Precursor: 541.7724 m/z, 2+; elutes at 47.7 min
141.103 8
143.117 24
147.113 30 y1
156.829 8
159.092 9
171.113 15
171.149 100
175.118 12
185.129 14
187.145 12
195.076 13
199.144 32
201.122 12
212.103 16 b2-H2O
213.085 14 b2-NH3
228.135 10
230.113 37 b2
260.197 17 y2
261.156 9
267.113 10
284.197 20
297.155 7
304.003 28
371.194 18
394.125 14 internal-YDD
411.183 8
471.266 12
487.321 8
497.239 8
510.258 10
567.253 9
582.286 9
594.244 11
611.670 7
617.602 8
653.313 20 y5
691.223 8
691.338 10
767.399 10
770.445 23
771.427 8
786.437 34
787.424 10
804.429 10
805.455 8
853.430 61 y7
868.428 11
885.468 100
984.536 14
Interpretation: TQSIYDDLK, probable, 95%
Modifications: none; Monoisotopic mass: 1081.5292 Da; Error: +1.0 ppm; Matched intensity: 23%; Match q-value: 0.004; Protein: Amino acid transporter (SLC1A2, A0A3Q1MR13); Position in protein: 530-538

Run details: Organism of origin: Bos taurus. The sample: material: hypothalamic arcuate nucleus. Peptides were produced with trypsin as the protease. The measurements used Q Exactive HF as the mass spectrometer and HCD for fragmentation.